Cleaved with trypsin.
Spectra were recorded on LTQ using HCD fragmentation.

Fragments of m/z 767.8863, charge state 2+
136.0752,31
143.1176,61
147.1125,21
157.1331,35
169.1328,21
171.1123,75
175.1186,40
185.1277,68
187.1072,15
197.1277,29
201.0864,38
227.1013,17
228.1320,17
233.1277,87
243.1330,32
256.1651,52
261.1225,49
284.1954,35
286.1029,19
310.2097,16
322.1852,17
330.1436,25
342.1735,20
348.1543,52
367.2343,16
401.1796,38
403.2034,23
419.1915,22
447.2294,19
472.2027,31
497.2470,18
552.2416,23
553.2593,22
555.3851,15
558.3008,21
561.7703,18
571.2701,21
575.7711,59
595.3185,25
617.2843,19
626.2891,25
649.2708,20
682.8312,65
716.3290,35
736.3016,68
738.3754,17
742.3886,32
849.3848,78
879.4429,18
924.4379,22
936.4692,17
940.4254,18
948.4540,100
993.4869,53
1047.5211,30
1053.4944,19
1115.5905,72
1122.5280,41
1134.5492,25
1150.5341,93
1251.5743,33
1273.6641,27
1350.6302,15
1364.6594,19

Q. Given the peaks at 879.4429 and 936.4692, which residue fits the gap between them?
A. With a residue mass of 57.0215, glycine (G) matches the gap of 57.0263.

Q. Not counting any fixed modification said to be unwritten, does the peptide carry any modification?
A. None to report.

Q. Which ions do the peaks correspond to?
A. 175.1186 = y1; 595.3185 = y5; 742.3886 = y6; 879.4429 = y7; 936.4692 = y8; 993.4869 = y9; 497.2470 = y9(2+); 1122.5280 = y10; 561.7703 = y10(2+); 1251.5743 = y11; 626.2891 = y11(2+); 1364.6594 = y12; 682.8312 = y12(2+); 171.1123 = b2; 284.1954 = b3; 553.2593 = y10-NH3(2+); 617.2843 = y11-H2O(2+); 143.1176 = a2; 136.0752 = Y immonium

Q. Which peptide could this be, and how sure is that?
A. AVLEEGGHFSGIYR, high

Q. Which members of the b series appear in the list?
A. b2 and b3.